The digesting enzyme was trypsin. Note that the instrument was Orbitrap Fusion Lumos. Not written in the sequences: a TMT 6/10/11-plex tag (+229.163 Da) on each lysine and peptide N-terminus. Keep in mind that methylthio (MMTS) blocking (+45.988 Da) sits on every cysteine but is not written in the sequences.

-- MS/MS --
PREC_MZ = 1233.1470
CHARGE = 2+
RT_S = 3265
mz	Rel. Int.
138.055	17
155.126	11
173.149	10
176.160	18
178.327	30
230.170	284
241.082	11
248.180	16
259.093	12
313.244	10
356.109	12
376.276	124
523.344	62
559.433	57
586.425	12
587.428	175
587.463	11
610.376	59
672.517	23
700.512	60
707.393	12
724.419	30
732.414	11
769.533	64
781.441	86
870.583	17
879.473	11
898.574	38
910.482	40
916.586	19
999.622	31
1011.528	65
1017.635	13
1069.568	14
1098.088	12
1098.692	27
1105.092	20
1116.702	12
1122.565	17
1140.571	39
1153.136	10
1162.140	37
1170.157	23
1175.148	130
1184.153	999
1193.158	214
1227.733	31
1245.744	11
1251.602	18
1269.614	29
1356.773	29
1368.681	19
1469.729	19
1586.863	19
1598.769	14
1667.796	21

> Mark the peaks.
y1 +K = 376.276, y2 +F = 523.344, y3 +S = 610.376, y4 +N = 724.419, y5 +G = 781.441, y6 +E = 910.482, y7 +T = 1011.528, y8 +E = 1140.571, y9 +E = 1269.614, y10 +V = 1368.681, y11 +T = 1469.729, y12 +E = 1598.769, b1 +K = 587.428, b2 +L = 700.512, y4-NH3 = 707.393, y8-H2O = 1122.565, y9-H2O = 1251.602, b3-H3PO4 = 769.533, b4-H3PO4 = 898.574, b5-H3PO4 = 999.622, b6-H3PO4 = 1098.692, b7-H3PO4 = 1227.733, b8-H3PO4 = 1356.773, b10-H3PO4 = 1586.863, b12-H3PO4++ = 879.473, a1 = 559.433, a2 = 672.517, prec-H3PO4++ = 1184.153, internal EE-H2O = 241.082, internal EE = 259.093, intact tag = 230.170

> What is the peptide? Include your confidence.
  KLS(+79.97)ETVEETEGNSFK (0.98)

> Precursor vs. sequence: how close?
The m/z calculates to 1233.1426, so the error is +3.6 ppm.

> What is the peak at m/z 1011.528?
The ion y7 accounts for m/z 1011.528: the last 7 residues (TEGNSFK), charge 1+.

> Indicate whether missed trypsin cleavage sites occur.
1 missed: after K1.